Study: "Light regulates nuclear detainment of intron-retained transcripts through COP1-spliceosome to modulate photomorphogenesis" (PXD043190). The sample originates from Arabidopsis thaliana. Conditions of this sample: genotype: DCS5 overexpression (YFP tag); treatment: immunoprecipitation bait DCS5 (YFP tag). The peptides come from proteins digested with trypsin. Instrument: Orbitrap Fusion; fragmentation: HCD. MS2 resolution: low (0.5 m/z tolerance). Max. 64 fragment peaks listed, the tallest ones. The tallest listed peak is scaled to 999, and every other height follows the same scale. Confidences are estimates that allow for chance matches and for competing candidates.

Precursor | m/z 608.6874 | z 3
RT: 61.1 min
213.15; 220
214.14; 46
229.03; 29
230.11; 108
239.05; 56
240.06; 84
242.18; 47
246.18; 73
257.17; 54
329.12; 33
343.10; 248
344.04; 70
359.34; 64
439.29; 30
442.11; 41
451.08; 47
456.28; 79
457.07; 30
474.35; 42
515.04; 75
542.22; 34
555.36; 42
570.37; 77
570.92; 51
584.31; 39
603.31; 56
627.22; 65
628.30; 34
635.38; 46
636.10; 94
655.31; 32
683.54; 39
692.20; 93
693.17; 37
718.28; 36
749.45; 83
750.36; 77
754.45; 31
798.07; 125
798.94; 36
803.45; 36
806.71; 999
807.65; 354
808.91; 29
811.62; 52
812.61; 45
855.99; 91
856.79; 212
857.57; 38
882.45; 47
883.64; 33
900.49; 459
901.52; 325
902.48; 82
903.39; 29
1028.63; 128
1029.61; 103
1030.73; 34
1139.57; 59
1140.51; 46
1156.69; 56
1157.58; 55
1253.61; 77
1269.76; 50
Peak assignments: y2 +VK 246.18; y3 +L 359.34; y4 +D 474.35; y5 +E 603.31; y7 +TV 803.45; y8 +P 900.49; y9 +K 1028.63; y9++ 515.04; y10 +Q 1156.69; y11 +L 1269.76; y11++ 635.38; y12++ +L 692.20; y13++ +D 749.45; y14++ +N 806.71; y15++ +V 855.99; b2 +LV 213.15; b5 +NDL 555.36; y4-H2O 456.28; y8 isotope 901.52; y9 isotope 1029.61
Putative IDs:
1. LVNDLLQKPTVEDLVK (almost certain, 99%)
PTMs: none; Calculated mass: 1823.0404 Da; Mass error: -0.0 ppm; Backbone bonds with an ion: 13 of 15; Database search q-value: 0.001; Cleavage: one end was not made by the enzyme; Residues whose order the peaks leave open: T10-V11, V15-K16